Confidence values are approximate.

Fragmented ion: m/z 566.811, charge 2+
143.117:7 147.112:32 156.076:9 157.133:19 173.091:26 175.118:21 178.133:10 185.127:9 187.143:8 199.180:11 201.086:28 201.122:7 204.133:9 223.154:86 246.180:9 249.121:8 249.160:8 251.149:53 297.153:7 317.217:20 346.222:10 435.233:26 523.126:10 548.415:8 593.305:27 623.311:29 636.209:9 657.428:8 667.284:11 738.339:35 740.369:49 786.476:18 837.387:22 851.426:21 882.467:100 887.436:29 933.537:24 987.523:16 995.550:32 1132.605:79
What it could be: {"HIIDNFFVK": "99%"}
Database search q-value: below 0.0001
Protein: Transcription intermediary factor 1-alpha (TRIM24, O15164)
Residues: 138-146
Measured neutral mass: 1131.607 Da
Peak annotations: 147.112 y1, 223.154 a2, 246.180 y2, 251.149 b2, 297.153 b5²⁺, 346.222 b3-H2O, 593.305 b5, 740.369 b6, 882.467 y7, 887.436 b7, 995.550 y8, 1132.605 parent

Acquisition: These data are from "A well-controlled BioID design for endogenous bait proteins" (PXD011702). The sample under study is from Homo sapiens. Sample details: strain: HCT116; material: cells; treatment: doxorubicin and biotin; dose: doxorubicin 1 µM; biotin 50 µM; time: 24 h; medium: McCoy's 5A with dialyzed FBS; extract: streptavidin enrichment of biotinylated proteins. The proteins were cleaved with trypsin. Source instrument: Q Exactive. Processing: isotope clusters collapsed and converted to charge 1; other peaks left as measured.